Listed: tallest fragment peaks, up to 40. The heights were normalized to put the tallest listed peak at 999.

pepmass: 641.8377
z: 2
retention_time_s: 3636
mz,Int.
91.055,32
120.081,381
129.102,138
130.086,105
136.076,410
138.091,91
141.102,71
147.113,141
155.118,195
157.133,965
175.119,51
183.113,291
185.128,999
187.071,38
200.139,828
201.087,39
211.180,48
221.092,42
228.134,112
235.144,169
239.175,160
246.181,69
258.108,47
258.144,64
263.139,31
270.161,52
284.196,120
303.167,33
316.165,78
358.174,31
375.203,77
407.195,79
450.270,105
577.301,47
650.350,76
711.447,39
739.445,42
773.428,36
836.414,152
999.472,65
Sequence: ALVYGEAEGFVK, 0.99
Mods: none | Elemental formula: C60H91N13O18 | Calculated mass: 1281.6605 Da | Error: +0.3 ppm | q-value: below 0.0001 | From protein: Dihydrolipoyl dehydrogenase (lpdA, A0A0B6AR67) | Species: Priestia megaterium
Marked peaks: 120.081 is F immonium, 129.102 is y1-H2O, 130.086 is y1-NH3, 136.076 is Y immonium, 147.113 is y1, 157.133 is a2, 185.128 is b2, 187.071 is internal-GE, 201.087 is internal-EA, 221.092 is internal-YG, 235.144 is internal-VY-CO, 246.181 is y2, 258.108 is internal-GEA, 263.139 is internal-VY, 284.196 is b3, 450.270 is y4, 650.350 is y6, 836.414 is y8, 999.472 is y9

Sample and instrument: In terms of species, the sample is from Priestia megaterium NBRC 15308 = ATCC 14581. Recorded for this sample: strain: NBRC 15308 (ATCC 14581). Peptides were generated by digestion with trypsin. MS instrument: Q Exactive.